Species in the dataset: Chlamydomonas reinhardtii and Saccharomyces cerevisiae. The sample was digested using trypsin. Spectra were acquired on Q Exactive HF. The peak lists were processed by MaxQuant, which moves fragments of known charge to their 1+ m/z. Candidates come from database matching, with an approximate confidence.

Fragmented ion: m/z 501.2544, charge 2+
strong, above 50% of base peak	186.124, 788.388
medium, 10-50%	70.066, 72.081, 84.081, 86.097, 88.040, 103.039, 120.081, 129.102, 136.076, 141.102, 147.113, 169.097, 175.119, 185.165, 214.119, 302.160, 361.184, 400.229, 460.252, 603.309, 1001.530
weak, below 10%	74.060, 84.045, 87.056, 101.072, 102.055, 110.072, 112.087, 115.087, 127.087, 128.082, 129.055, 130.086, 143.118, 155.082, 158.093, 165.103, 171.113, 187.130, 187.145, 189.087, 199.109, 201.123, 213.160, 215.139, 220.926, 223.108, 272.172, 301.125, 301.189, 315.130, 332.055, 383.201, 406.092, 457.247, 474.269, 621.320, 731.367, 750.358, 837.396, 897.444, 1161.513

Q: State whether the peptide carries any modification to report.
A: No, nothing to report.

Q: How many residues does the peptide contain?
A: Residue count: 9.

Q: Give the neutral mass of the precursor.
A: In daltons, 1000.494, from (m/z − 1.00728) × 2.

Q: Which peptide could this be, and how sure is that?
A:
- NVGQEIGER: 99%

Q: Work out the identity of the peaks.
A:
72.081: imm V
84.045: imm E-H2O
86.097: imm L/I
87.056: a1
101.072: imm Q
102.055: imm E
112.087: imm R-NH3
143.118: internal IG-CO
158.093: y1-NH3
171.113: internal IG
175.119: y1
186.124: a2
187.130: a2 iso1
214.119: b2
302.160: y5(2+)
315.130: internal GQE
361.184: y3
457.247: y4-NH3
474.269: y4
603.309: y5
731.367: y6
788.388: y7

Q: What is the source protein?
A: Folic acid synthesis protein FOL1 (FOL1, P53848, Saccharomyces cerevisiae), residues 690 to 698.

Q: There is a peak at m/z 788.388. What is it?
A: mz=788.388; ion=y7; description=the last 7 residues (GQEIGER), charge 1+

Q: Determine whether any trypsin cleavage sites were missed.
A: It has none.